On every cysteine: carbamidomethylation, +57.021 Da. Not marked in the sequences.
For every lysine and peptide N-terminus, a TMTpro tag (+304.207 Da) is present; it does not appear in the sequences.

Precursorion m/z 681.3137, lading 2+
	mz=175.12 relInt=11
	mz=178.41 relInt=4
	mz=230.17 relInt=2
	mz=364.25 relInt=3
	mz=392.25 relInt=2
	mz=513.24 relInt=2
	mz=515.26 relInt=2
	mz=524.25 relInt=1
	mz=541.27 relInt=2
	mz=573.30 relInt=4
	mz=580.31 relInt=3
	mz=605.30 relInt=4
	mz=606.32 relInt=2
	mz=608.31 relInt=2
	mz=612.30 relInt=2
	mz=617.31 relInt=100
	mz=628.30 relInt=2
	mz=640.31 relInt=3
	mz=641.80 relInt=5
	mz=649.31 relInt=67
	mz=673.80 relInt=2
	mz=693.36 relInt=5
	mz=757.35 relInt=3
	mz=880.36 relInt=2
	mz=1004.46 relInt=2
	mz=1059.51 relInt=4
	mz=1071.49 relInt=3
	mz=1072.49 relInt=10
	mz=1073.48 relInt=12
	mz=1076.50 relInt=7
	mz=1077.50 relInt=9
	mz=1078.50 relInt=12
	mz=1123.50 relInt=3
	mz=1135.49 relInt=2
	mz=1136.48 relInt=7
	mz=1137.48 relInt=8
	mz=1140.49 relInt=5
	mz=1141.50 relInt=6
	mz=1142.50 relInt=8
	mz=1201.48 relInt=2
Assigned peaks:
649.31  parent-CH4SO++
1073.48  b(7) isotope
175.12  y(1)
1072.49  b(7)
693.36  b(4)-CH4SO
757.35  b(4)
1123.50  b(8)-CH4SO
364.25  a(1)
392.25  b(1)
541.27  y(5)-CH4SO
606.32  b(3)-CH4SO
628.30  y(6)-CH4SO
Top candidate: SMM[Oxidation]SPM[Oxidation]ADR
Chance of being right: 55%
Close rivals: SM[Oxidation]MSPM[Oxidation]ADR, probability 35%
Localization is not certain.
Source protein: Protein SON (SON, P18583)
Residues: 1073-1081
Taxon: Homo sapiens
Observed mass: 1360.613 Da

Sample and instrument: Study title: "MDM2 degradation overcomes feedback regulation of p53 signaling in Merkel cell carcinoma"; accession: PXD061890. The specimen is from Homo sapiens. The proteins were cleaved with trypsin. Fragmentation by HCD; spectra measured on Orbitrap Fusion Lumos.